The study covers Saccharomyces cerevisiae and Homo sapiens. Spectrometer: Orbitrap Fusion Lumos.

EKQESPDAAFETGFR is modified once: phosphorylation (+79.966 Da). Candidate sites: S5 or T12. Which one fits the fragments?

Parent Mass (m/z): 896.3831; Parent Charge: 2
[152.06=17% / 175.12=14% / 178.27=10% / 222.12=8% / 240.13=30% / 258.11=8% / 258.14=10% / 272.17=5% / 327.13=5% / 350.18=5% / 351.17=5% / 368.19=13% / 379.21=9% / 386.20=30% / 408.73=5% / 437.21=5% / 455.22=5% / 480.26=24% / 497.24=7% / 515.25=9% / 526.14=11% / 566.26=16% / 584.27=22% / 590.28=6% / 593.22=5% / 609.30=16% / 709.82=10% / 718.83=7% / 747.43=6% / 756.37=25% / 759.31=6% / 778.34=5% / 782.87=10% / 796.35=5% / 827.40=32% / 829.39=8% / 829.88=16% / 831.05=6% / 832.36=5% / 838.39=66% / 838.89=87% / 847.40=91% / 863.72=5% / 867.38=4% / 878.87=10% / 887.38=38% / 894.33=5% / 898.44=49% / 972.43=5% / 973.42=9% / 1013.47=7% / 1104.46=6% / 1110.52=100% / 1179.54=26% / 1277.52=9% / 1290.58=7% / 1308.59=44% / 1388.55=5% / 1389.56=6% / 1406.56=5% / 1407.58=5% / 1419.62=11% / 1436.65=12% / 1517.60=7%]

S5 bears the modification, and the peptide is EKQES[Phospho]PDAAFETGFR. y7 at 827.40, y8 at 898.44 and y10 at 1110.52 will fit S5 but will not fit T12.

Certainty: high, 99%
Ions assigned: y1 +R 175.12, y3 +GF 379.21, y4 +T 480.26, y5 +E 609.30, y6 +F 756.37, y7 +A 827.40, y8 +A 898.44, y9 +D 1013.47, y10 +P 1110.52, y11 +S[Phospho] 1277.52, y12 +E 1406.56, b2 +EK 258.14, b3 +Q 386.20, b4 +E 515.25, b7 +S[Phospho]PD 894.33, y11-H3PO4 1179.54, y11-H3PO4²⁺ 590.28, y12-H3PO4 1308.59, y12-H2O 1388.55, y13-H3PO4 1436.65, y13-NH3 1517.60, y13-H3PO4²⁺ 718.83, y14-H3PO4²⁺ 782.87, b2-H2O 240.13, b3-H2O 368.19, b4-H2O 497.24, b5-H3PO4 584.27, b7-H3PO4 796.35, b8-H3PO4 867.38, p-H3PO4²⁺ 847.40, p-H2O²⁺ 887.38, internal QE 258.11, y12-H2O isotope 1389.56, y12 isotope 1407.58